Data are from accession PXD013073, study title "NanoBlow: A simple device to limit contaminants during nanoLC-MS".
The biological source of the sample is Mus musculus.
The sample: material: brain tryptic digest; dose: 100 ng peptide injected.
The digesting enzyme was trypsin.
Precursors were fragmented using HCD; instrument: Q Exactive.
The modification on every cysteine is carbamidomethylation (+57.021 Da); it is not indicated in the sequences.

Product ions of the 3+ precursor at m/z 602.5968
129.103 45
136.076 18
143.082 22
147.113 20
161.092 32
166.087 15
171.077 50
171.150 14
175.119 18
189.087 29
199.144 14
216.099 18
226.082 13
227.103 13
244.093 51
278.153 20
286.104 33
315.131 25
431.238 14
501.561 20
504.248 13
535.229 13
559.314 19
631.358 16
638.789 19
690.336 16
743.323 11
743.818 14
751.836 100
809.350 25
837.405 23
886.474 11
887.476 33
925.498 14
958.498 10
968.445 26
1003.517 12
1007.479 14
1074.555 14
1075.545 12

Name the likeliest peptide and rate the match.
STDPENGHMFNCIQR
Conf.: high

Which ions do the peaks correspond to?
a2 = 161.092, b2-H2O = 171.077, y1 = 175.119, b2 = 189.087, int. EN-CO = 216.099, int. EN-H2O = 226.082, int. PE = 227.103, int. EN = 244.093, b3-H2O = 286.104, y12³⁺ = 501.561, int. PENGH = 535.229, y10²⁺ = 638.789, y5 = 690.336, y12-NH3²⁺ = 743.323, y12-NH3²⁺ iso1 = 743.818, y12²⁺ = 751.836, y13²⁺ = 809.350, y6 = 837.405, y7 = 968.445